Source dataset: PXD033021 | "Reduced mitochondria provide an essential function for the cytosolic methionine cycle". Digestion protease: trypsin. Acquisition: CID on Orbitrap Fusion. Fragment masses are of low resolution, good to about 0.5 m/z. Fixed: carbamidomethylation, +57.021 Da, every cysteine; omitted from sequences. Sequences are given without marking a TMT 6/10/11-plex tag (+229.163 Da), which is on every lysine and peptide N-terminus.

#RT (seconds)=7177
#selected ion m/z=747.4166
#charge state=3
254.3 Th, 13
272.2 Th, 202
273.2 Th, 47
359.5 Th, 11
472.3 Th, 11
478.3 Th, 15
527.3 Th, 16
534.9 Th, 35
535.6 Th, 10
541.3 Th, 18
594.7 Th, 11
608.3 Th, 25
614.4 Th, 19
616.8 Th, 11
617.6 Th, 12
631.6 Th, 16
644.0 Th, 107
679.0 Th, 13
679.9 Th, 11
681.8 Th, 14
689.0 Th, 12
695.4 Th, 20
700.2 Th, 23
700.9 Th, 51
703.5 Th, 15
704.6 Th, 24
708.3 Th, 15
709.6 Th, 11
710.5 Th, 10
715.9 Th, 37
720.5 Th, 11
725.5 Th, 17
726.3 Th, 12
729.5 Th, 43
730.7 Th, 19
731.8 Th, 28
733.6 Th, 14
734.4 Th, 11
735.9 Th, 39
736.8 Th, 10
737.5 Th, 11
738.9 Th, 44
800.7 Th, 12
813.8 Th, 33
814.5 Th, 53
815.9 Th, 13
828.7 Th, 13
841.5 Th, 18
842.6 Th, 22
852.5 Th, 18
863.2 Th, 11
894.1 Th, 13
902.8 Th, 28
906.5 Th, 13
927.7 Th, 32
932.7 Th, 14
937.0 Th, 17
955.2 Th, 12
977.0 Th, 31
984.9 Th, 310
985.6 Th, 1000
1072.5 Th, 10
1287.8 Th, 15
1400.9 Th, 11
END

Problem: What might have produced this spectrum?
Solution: RPTEQNLFAIVQGGLDPR
Match probability: 0.99
Not ruled out: n/a

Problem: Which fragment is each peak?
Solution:
m/z 272.2: y2
m/z 534.9: b7^2
m/z 608.3: b8^2
m/z 644.0: b9^2
m/z 695.4: b4-H2O
m/z 814.5: b12^2
m/z 842.6: b13^2
m/z 927.7: b15^2
m/z 984.9: b16^2

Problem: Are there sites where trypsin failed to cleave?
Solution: Zero missed sites.